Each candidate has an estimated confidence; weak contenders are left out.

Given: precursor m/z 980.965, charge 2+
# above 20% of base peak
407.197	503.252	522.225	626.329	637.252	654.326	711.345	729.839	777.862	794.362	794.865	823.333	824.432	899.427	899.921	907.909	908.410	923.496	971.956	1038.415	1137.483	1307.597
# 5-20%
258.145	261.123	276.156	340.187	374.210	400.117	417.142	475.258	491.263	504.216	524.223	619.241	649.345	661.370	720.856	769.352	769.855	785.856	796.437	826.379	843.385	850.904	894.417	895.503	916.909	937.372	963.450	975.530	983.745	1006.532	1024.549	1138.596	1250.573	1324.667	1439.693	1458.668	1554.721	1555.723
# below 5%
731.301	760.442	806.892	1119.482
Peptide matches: {"YPIEHGLVTNWEDMEK": "confident, 99%"}
Modifications: none | Formula: C88H129N21O28S | Monoisotopic mass: 1959.9037 Da | Cleavages seen: 8 of 15 | Residues whose order the peaks leave open: H5-E12
Fragment ions: 276.156 (y2) | 407.197 (y3) | 522.225 (y4) | 1458.668 (y12) | 729.839 (y12++) | 794.362 (y13++) | 850.904 (y14++) | 899.427 (y15++) | 261.123 (b2) | 374.210 (b3) | 503.252 (b4) | 1439.693 (b12) | 1554.721 (b13) | 777.862 (b13++) | 843.385 (b14++) | 907.909 (b15++) | 258.145 (y2-H2O) | 504.216 (y4-H2O) | 785.856 (y13-NH3++) | 711.345 (b12-H2O++) | 769.352 (b13-NH3++) | 475.258 (a4) | 971.956 (precursor-H2O++) | 340.187 (int PIE) | 769.855 (b13-NH3++ isotope) | 794.865 (y13++ isotope) | 899.921 (y15++ isotope) | 908.410 (b15++ isotope) | 1555.723 (b13 isotope)

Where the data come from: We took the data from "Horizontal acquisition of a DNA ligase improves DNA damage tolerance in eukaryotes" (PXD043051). The sample was sourced from Adineta vaga. Sample conditions: material: whole animal soluble protein extract. The protease used was trypsin. Spectra from timsTOF Pro.